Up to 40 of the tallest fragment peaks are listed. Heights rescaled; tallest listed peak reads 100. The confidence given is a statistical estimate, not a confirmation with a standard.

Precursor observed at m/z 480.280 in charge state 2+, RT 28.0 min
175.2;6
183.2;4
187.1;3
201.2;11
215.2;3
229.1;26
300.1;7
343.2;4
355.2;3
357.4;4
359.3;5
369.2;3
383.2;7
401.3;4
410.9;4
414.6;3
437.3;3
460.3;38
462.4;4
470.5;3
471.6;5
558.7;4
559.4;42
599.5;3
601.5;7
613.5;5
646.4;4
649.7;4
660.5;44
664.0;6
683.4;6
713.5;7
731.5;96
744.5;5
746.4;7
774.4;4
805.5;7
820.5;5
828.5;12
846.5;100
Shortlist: {"IDATVTLAR": "99%"}
Mods: none | Monoisotopic mass: 958.5447 Da | Intensity explained: 79% | Precursor neutral mass: 958.545 Da
Peak assignments: 175.2 (y1), 201.2 (a2), 229.1 (b2), 300.1 (b3), 359.3 (y3), 383.2 (b4-H2O), 401.3 (b4), 460.3 (y4), 559.4 (y5), 601.5 (b6), 660.5 (y6), 713.5 (y7-H2O), 731.5 (y7), 828.5 (y8-H2O), 846.5 (y8)

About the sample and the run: Recorded for this sample: run type: fraction series; organism: Candidatus Nanohaloarchaeum antarcticus with Halorubrum lacusprofundi (enrichment co-culture); material: cells (whole cell protein extract); extract: SDS-PAGE gel slice, in-gel trypsin digest; fraction: gel slice 95-175 kDa. enzyme=trypsin. The instrument was Orbitrap Fusion Lumos. Fragments were measured at unit resolution, so match them within 0.5 m/z.